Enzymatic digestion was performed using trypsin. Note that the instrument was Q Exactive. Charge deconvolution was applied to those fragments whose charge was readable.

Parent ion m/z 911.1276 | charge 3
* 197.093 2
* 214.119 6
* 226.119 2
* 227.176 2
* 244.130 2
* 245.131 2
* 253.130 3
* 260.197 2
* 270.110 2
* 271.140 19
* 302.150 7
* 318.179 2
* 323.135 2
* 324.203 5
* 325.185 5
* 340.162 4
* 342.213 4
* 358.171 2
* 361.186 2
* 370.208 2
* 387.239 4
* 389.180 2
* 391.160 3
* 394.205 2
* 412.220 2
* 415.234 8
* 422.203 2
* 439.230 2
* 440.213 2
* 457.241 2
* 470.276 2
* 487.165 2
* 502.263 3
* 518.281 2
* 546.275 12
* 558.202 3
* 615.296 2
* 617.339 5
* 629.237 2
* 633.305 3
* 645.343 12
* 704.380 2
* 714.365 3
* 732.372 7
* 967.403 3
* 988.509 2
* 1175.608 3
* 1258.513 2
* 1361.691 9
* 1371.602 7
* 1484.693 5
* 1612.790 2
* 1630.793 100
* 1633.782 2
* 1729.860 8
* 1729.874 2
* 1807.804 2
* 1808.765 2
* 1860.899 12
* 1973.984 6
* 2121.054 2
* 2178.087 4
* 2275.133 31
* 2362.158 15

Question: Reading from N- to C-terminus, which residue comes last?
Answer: Lysine, K.

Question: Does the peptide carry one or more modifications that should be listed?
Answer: None to report.

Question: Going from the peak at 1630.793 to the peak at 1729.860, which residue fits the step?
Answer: The gap comes to 99.067. The residue that fits is valine (V), residue mass 99.068.

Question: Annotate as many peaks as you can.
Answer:
260.197,y2 +LK
1175.608,y10
1361.691,y11 +W
1630.793,y14 +PGD
1729.860,y15 +V
1860.899,y16 +M
1973.984,y17 +I
2121.054,y18 +F
2178.087,y19 +G
2275.133,y20 +P
2362.158,y21 +S
214.119,b2 +VN
271.140,b3 +G
370.208,b4 +V
457.241,b5 +S
1612.790,y14-H2O
197.093,b2-NH3
253.130,b3-H2O
439.230,b5-H2O
440.213,b5-NH3
342.213,a4
226.119,int. GVS-H2O
227.176,int. IL
244.130,int. GVS
245.131,int. IM
270.110,int. PGD
302.150,int. PGF
318.179,int. GFI
358.171,int. NGVS
389.180,int. SPGF
415.234,int. PGFI
546.275,int. PGFIM
645.343,int. PGFIMV

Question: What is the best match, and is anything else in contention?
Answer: VNGVSPGFIMVPGDWSEEKEAEILK
Confidence: confident
Close rivals: none

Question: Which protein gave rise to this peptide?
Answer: Pteridine reductase (NEMVEDRAFT_v1g203195, A7RWI1), residues 495 to 519.

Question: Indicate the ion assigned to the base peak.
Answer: The peak at m/z 1630.793 belongs to y14, i.e. the last 14 residues (PGDWSEEKEAEILK), charge 1+.